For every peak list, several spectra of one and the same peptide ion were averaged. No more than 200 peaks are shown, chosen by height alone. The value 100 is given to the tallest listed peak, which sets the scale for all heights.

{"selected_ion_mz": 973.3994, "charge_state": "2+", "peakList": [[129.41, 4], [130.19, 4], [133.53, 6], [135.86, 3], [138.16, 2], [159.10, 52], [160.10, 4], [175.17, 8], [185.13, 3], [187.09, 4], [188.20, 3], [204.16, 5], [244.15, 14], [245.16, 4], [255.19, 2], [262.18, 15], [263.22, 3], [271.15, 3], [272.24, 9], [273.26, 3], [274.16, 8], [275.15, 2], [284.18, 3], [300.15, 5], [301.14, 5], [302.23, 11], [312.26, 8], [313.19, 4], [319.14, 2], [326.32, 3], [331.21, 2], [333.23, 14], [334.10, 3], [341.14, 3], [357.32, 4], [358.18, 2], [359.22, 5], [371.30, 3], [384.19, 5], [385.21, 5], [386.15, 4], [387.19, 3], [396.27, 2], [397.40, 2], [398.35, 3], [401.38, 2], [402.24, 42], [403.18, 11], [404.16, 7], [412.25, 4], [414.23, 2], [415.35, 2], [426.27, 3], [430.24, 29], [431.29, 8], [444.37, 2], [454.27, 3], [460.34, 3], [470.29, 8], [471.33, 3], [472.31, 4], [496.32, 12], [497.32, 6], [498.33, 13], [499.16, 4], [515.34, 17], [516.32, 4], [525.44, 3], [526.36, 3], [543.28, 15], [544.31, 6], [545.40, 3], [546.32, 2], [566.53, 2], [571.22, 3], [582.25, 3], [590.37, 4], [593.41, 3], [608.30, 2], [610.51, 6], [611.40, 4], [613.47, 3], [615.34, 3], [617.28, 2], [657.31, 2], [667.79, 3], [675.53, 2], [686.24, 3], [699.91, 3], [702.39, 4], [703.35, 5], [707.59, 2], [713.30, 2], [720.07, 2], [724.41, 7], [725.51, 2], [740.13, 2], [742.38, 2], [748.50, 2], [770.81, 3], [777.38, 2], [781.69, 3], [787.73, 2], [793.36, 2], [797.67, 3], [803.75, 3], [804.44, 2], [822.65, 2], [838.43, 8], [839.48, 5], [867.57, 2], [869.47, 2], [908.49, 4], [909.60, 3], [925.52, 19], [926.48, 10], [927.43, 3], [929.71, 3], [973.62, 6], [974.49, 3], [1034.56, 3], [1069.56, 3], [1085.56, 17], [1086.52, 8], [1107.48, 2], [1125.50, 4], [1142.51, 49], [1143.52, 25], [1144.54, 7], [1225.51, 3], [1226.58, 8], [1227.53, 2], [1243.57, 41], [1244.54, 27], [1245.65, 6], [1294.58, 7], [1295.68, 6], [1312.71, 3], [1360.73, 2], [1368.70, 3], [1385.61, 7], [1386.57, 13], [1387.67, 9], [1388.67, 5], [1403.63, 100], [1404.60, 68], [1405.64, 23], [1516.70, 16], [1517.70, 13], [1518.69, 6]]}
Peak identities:
159.10	imm(W)
175.17	y1
244.15	b3
262.18	y2
333.23	y3
402.24	a4
412.25	b4-H2O
430.24	b4
431.29	b4 M+1
496.32	y4
515.34	a5
543.28	b5
544.31	b5 M+1
703.35	b6
724.41	y6
725.51	y6 M+1
804.44	b7
838.43	y7
839.48	y7 M+1
908.49	y8-NH3
925.52	y8
926.48	y8 M+1
1085.56	y9
1086.52	y9 M+1
1125.50	y10-NH3
1142.51	y10
1143.52	y10 M+1
1225.51	y11-H2O
1226.58	y11-NH3
1227.53	y11-NH3 M+1
1243.57	y11
1244.54	y11 M+1
1385.61	y12-H2O
1386.57	y12-NH3
1387.67	y12-NH3 M+1
1403.63	y12
1404.60	y12 M+1
1516.70	y13
1517.70	y13 M+1
Matches:
1. AGDWIC[+57.0215]TGC[+57.0215]SNNNYASR - 0.99
Modified residues: carbamidomethylation on C6 and carbamidomethylation on C9 | Monoisotopic mass: 1944.7843 Da | Explained intensity: 62% | Backbone bonds with an ion: 13 of 16 | Residues the ladder does not order: A1-D3

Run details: Material from Zea mays was analysed. For these spectra the fragmentation method was HCD. Fragments were measured at unit resolution, so match them within 0.5 m/z.